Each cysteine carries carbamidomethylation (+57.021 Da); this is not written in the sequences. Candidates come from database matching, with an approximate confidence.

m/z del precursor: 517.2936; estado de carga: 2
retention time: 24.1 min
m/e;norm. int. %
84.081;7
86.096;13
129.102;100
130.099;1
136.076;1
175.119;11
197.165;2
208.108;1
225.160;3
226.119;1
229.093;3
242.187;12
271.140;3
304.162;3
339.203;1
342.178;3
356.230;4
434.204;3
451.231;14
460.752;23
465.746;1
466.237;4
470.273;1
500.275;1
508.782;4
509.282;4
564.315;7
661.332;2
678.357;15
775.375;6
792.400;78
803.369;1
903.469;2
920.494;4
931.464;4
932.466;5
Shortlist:
  LKNNIFER, probability 0.99
Modifications: none | Molecular formula: C46H76N14O13 | Monoisotopic mass: 1032.5716 Da | Precursor mass error: +1.0 ppm | Matched intensity: 64% | Bond coverage: 7 of 7 | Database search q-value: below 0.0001 | Organism: Prevotella intermedia
Fragment matches: imm(K-NH3) 84.08 | imm(L/I) 86.10 | y1 175.12 | b2-NH3 225.16 | int. NN 229.09 | b2 242.19 | y2 304.16 | b3-NH3 339.20 | int. NNI 342.18 | b3 356.23 | y3-NH3 434.20 | y3 451.23 | y7 2+ 460.75 | b4 470.27 | prec-NH3 2+ 508.78 | prec-NH3 2+ isotope 509.28 | y4 564.32 | y5-NH3 661.33 | y5 678.36 | y6-NH3 775.38 | y6 792.40 | y7-NH3 903.47 | y7 920.49

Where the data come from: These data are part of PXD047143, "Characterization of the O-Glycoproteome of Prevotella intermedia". Sample origin: Prevotella intermedia ATCC 25611 = DSM 20706. Conditions of this sample: strain: ATCC 25611. The sample was digested using trypsin. Source instrument: Orbitrap Fusion Lumos.